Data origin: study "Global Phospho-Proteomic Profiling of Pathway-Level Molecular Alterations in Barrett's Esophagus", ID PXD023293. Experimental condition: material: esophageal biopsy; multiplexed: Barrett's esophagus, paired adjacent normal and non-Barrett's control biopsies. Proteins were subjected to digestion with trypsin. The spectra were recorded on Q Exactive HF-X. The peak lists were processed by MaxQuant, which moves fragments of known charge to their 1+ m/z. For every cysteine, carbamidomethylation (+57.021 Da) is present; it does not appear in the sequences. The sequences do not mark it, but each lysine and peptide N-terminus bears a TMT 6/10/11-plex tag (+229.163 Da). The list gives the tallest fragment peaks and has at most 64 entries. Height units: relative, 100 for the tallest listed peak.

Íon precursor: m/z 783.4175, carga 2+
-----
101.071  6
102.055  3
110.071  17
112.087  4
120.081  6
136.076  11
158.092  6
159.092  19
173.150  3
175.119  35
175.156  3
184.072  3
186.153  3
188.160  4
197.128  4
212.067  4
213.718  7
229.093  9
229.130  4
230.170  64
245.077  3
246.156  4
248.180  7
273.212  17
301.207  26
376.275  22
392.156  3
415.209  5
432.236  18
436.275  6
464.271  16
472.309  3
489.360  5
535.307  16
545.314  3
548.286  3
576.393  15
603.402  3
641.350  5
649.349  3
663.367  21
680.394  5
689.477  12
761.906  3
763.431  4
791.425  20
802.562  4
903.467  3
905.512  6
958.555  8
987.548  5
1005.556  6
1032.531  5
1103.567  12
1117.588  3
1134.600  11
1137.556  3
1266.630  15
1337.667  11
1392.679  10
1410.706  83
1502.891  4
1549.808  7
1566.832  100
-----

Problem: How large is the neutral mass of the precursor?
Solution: Evaluating 2 × (m/z − 1.00728) gives 1564.820 Da.

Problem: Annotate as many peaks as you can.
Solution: y1 at 175.119, y2 at 246.156, y3 at 432.236, y7 at 903.467, b1 at 301.207, b2 at 464.271, b3 at 535.307, b4 at 663.367, b5 at 791.425, b7 at 1005.556, b8 at 1134.600, y1-NH3 at 158.092, y2-NH3 at 229.130, y3-NH3 at 415.209, b7-H2O at 987.548, a1 at 273.212, a2 at 436.275, a5 at 763.431, Q immonium at 101.071, E immonium at 102.055, R-NH3 immonium at 112.087, Y immonium at 136.076, W immonium at 159.092, tag ion at 230.170

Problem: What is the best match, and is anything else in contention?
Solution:
1) AYAQQLTEWAR [almost certain]

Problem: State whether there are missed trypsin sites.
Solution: Missed sites: 0.

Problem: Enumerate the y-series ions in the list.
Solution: y1, y2, y3 and y7.

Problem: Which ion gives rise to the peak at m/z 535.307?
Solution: The ion b3 accounts for m/z 535.307: the first 3 residues (AYA), charge 1+.

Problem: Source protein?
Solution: Protein kinase C and casein kinase substrate in neurons protein 2 (PACSIN2, Q9UNF0), residues 54 to 64.